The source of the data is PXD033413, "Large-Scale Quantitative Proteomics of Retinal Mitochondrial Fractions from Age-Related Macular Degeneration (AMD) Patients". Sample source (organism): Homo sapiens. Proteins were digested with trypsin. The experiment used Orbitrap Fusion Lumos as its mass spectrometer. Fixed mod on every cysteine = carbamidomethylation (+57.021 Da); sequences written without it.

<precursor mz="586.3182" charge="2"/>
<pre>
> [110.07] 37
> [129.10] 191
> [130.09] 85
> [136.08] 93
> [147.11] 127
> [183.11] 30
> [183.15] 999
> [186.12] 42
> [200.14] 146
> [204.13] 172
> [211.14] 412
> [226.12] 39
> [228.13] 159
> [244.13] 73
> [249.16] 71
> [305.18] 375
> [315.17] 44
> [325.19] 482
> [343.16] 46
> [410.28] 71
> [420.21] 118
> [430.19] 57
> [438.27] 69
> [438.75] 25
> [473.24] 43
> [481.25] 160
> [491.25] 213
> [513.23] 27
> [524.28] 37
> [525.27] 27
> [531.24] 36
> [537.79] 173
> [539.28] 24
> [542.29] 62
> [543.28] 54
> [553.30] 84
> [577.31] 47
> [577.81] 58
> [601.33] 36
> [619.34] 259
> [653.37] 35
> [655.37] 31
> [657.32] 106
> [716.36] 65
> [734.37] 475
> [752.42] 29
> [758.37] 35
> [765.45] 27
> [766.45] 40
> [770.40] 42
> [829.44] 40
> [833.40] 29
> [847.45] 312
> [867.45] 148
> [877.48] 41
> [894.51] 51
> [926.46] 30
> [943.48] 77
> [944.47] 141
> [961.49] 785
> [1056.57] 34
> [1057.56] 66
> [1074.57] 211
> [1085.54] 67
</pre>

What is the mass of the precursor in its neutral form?
1170.622 Da, from (m/z − 1.00728) × 2.

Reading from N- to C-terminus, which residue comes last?
K, lysine.

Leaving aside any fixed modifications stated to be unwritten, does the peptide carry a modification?
No reportable modification.

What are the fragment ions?
y1: 147.11
y2: 204.13
y3: 305.18
y4: 420.21
y5: 491.25
y6: 619.34
y7: 734.37
y8: 847.45
y9: 961.49
y9^2: 481.25
y10: 1074.57
y10^2: 537.79
b2: 211.14
b3: 325.19
b4: 438.27
b5: 553.30
b7: 752.42
b8: 867.45
y1-H2O: 129.10
y1-NH3: 130.09
y2-H2O: 186.12
y5-H2O: 473.24
y6-H2O: 601.33
y7-H2O: 716.36
y8-H2O: 829.44
y9-H2O: 943.48
y9-NH3: 944.47
y10-H2O: 1056.57
y10-NH3: 1057.56
a2: 183.15
a4: 410.28
parent-H2O^2: 577.31
KA internal: 200.14
LN internal: 228.13
DK internal: 244.13
DKA internal: 315.17
NID internal: 343.16
DKAD internal: 430.19
parent-H2O^2 13C: 577.81

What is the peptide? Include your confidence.
PLNIDKADTGK
Match confidence: very strong

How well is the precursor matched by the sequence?
The error is -2.2 ppm, given a calculated m/z of 586.3195.

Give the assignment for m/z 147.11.
The ion observed at m/z 147.11 is y1. It represents the last residue (K), charge 1+.